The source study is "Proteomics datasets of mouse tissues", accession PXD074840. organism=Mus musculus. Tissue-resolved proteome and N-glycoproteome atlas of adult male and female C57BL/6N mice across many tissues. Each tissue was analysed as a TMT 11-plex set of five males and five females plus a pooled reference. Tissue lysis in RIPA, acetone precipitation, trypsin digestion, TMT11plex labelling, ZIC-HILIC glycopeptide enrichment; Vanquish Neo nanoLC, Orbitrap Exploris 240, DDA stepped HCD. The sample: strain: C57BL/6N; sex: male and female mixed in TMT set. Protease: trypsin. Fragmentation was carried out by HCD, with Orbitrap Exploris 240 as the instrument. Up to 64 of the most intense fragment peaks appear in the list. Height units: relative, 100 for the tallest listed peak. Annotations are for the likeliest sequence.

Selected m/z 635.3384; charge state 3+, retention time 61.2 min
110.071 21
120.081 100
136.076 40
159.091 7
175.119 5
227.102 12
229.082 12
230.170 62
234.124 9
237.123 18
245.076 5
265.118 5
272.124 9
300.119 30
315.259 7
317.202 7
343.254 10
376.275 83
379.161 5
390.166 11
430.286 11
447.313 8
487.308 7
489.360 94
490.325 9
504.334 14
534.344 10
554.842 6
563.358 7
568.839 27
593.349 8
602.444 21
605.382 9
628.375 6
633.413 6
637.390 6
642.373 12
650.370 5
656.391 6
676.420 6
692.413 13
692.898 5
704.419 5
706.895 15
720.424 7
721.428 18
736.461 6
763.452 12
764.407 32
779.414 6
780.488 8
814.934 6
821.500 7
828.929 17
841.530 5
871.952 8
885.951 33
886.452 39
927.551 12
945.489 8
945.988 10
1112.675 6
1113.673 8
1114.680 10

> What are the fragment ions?
120.081 (Imm-F), 136.076 (Imm-Y), 230.170 (intact tag), 237.123 (a2), 265.118 (b2), 376.275 (y1), 379.161 (b3), 390.166 (PEY internal), 487.308 (y2-NH3), 504.334 (y2), 605.382 (y3), 692.413 (y4), 763.452 (y5)

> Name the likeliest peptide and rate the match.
{"TYNFLPEYLASTQK(tmt)": "high"}

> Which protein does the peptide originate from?
Leukocyte elastase inhibitor A (Serpinb1a, Q9D154), residues 97 to 110.